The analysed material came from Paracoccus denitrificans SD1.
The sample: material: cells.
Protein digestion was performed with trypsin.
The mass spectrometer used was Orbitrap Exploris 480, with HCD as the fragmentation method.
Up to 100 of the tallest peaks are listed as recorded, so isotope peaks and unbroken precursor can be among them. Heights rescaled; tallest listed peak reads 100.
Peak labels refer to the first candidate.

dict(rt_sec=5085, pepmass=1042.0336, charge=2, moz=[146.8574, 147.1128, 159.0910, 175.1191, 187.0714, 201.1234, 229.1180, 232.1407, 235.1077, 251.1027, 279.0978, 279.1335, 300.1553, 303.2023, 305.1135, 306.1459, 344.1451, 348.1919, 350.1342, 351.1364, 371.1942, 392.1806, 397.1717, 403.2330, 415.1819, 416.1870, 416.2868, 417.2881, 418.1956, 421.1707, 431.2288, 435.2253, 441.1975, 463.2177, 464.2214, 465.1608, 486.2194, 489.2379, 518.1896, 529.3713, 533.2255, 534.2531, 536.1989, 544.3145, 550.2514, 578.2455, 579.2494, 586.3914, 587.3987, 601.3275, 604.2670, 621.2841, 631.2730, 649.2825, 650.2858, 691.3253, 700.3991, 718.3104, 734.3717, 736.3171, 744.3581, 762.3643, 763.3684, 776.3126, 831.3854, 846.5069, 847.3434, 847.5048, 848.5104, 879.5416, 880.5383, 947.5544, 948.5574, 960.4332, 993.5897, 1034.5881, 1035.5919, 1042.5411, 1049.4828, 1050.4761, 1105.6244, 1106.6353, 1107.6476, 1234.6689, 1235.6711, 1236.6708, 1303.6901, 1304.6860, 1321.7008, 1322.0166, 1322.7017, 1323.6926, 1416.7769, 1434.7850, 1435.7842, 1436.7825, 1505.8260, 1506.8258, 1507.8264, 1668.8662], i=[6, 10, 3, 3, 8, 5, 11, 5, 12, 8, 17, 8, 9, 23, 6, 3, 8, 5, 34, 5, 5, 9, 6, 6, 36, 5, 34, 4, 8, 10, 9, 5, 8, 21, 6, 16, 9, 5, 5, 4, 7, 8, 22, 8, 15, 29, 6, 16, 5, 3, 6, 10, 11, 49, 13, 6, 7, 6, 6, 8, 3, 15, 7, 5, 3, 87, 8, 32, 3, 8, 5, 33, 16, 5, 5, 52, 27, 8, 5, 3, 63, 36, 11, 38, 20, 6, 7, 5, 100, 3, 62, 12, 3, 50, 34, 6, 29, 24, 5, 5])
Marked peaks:
1321.7008  y13+
846.5069  y8+
1105.6244  y11+
1322.7017  y13+ 13C
1034.5881  y10+
1434.7850  y14+
649.2825  b6+
1234.6689  y12+
1106.6353  y11+ 13C
415.1819  b4+
416.2868  y4+
1435.7842  y14+ 13C
350.1342  internal-DYA
947.5544  y9+
847.5048  y8+ 13C
1505.8260  y15+
578.2455  b5+
1035.5919  y10+ 13C
1506.8258  y15+ 13C
303.2023  y3+
463.2177  internal-IDYA
1235.6711  y12+ 13C
279.0978  internal-DY
586.3914  y6+
948.5574  y9+ 13C
762.3643  b7+
550.2514  a5+
650.2858  b6+ 13C
235.1077  internal-YA
1107.6476  y11+ 13C2
229.1180  internal-DI
631.2730  b6-H2O+
621.2841  a6+
147.1128  y1+
431.2288  internal-PYGI
392.1806  internal-IDY
300.1553  b3+
544.3145  y11-H2O++
187.0714  b2+
344.1451  internal-DID
251.1027  internal-DY-CO
1303.6901  y13-H2O+
763.3684  b7+ 13C
734.3717  a7+
464.2214  internal-IDYA 13C
1436.7825  y14+ 13C2
579.2494  b5+ 13C
397.1717  b4-H2O+
1236.6708  y12+ 13C2
587.3987  y6+ 13C
960.4332  b9-H2O+
416.1870  b4+ 13C
1049.4828  b10+
348.1919  internal-YAL
435.2253  internal-YALS
351.1364  internal-DYA 13C
201.1234  internal-LS
1507.8264  y15+ 13C2
1304.6860  y13-H2O+ 13C
417.2881  y4+ 13C
529.3713  y5+
1416.7769  y14-H2O+
848.5104  y8+ 13C2
744.3581  b7-H2O+
831.3854  b8-H2O+
First choice: ADIDYALSEASTPYGIIGVK - 99%
Modified residues: none | Elemental formula: C94H147N21O32 | Calculated monoisotopic mass: 2082.0521 Da | Precursor error: +0.3 ppm | Backbone bonds with an ion: 16 of 19 | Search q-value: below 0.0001 | Order not fixed by the main ion series: A1-D2, P13-Y14, G18-V19